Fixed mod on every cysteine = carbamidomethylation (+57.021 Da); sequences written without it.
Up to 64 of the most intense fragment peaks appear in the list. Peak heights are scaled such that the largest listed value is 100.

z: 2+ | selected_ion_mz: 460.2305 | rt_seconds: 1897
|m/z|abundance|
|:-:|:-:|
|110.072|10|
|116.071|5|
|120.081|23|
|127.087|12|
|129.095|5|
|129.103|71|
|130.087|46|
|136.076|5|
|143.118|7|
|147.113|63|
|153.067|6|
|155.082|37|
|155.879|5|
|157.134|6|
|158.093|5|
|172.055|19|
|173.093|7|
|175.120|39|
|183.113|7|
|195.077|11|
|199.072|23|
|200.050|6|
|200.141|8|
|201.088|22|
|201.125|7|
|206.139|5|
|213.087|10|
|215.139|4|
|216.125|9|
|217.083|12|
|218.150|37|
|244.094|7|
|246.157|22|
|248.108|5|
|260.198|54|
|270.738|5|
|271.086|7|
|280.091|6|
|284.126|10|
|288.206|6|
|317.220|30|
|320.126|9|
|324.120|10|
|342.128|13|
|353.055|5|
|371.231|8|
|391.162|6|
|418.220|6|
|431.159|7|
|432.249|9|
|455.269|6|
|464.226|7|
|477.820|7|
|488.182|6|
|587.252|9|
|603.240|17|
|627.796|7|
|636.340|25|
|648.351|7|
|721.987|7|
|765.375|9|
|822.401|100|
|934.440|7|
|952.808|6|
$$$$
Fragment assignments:
* 120.081 = imm. F
* 127.087 = a_2
* 129.103 = y_1-18
* 130.087 = y_1-17
* 147.113 = y_1
* 155.082 = b_2
* 200.141 = y_2-18
* 201.125 = y_2-17
* 218.150 = y_2
* 244.094 = GEG internal
* 284.126 = b_3
* 317.220 = y_3
* 320.126 = GFD internal
* 391.162 = GEGF internal
* 432.249 = y_4
* 603.240 = b_6
* 636.340 = y_6
* 765.375 = y_7
* 822.401 = y_8
Sequence: PGEGFDVAK
Reliability: 99%
Modifications: none
Molecular formula: C41H62N10O14
Explained intensity: 54%
Backbone bonds with an ion: 7 of 8
Taxon: Homo sapiens
Stretches of unproven order: G4-F5

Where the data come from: Sample organism: Homo sapiens. Fragment ions were generated by HCD.